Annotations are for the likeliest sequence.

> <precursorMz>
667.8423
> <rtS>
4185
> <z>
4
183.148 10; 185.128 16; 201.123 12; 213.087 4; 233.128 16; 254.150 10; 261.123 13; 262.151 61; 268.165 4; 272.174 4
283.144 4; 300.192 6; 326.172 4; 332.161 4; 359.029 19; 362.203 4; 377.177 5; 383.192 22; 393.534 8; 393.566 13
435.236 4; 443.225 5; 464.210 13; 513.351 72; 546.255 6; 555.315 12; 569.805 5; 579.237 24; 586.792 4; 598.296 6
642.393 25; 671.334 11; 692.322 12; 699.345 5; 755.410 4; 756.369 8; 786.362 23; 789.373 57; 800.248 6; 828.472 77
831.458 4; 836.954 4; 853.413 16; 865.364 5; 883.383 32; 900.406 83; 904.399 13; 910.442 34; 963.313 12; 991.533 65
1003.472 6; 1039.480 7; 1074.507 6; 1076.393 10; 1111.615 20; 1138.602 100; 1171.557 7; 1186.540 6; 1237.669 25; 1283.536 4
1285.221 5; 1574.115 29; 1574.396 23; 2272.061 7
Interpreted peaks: 201.123 int SL; 233.128 int PY-CO; 261.123 int PY; 300.192 int SLV; 332.161 int PYA; 443.225 b4; 513.351 y4; 569.805 y8++; 642.393 y5; 671.334 b6; 786.362 b7; 828.472 y6; 883.383 b8-NH3; 900.406 b8; 991.533 y7; 1138.602 y8; 1237.669 y9
Proposed sequence: KGQELDDNPYASLVFYWEPLKR
Estimated probability: 90%
Modifications: none; Theoretical neutral mass: 2667.3333 Da; Mass error: +2.5 ppm; Bonds covered: 10 of 21; Neutral mass: 2667.340 Da; Residues whose order the peaks leave open: K1-E4, L5-D6, P9-L13, P19-R22

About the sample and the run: Sample species: Schistosoma mansoni. Experimental condition: material: esophageal fragment; time: adult, 45 days after mouse infection. Enzyme used for proteolysis: trypsin.